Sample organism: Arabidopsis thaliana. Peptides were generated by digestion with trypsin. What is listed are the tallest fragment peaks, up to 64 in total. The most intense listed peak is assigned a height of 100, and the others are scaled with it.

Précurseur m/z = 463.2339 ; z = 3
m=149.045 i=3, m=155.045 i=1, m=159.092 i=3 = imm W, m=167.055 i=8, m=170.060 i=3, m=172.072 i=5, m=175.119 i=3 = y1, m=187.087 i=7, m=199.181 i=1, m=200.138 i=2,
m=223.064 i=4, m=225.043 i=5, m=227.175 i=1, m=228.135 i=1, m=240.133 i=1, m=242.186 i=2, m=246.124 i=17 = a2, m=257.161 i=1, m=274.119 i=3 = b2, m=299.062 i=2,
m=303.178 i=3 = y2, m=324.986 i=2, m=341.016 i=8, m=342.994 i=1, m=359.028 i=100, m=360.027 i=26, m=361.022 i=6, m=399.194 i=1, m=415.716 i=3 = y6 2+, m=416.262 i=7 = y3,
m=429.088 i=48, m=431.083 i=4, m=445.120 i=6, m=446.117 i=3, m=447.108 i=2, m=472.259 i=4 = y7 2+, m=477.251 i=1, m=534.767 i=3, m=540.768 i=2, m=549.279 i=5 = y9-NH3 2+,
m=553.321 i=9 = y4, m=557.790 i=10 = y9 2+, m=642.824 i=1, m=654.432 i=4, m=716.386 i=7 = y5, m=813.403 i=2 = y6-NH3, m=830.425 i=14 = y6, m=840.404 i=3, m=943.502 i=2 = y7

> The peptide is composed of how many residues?
It has 11 residues.

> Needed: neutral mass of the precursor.
1386.680 Da; that is (m/z − 1.00728) times 3.

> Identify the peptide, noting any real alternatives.
- SWGNINYHLQR (98%)

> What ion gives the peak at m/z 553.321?
That peak, m/z 553.321, is y4: the last 4 residues (HLQR), charge 1+.

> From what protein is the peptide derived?
(thale cress) hypothetical protein (AT9943_LOCUS3255, A0A7G2DYW4), residues 273 to 283 (not unique: other genes encoding it, 3).

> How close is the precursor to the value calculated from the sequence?
Compared with the calculated m/z (463.2337), the error amounts to +0.4 ppm.

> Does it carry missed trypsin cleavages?
No, none.